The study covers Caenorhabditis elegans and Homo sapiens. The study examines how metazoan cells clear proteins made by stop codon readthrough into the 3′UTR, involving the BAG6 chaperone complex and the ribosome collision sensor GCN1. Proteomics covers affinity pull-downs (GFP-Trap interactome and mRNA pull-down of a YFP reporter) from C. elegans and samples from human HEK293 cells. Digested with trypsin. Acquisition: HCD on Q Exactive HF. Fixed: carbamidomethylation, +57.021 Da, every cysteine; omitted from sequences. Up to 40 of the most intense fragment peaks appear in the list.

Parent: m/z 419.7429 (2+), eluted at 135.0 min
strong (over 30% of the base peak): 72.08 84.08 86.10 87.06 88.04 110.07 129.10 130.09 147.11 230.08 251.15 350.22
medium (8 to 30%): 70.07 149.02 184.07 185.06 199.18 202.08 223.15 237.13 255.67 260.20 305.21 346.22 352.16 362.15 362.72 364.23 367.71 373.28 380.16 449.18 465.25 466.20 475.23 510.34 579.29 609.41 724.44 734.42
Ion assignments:
mz,ion
147.11,y1 +K
260.20,y2 +I
373.28,y3 +L
510.34,y4 +H
255.67,y4^2
609.41,y5 +V
305.21,y5^2
724.44,y6 +D
362.72,y6^2
230.08,b2 +ND
466.20,b4 +VH
579.29,b5 +L
129.10,y1-H2O
130.09,y1-NH3
449.18,b4-NH3
87.06,a1
202.08,a2
223.15,internal HL-CO
237.13,internal VH
251.15,internal HL
350.22,internal VHL
352.16,internal DVH
364.23,internal HLI
465.25,internal DVHL
72.08,imm(V)
84.08,imm(K-NH3)
86.10,imm(L/I)
88.04,imm(D)
110.07,imm(H)
Proposed peptide: NDVHLIK
Estimated confidence: near certain
Modifications: none
Formula: C37H63N11O11
Calculated monoisotopic mass: 837.4709 Da
Precursor mass error: +0.5 ppm
Intensity explained: 89%
Bonds covered: 6 of 6
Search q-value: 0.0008
Organism: Caenorhabditis elegans
Measured neutral mass: 837.471 Da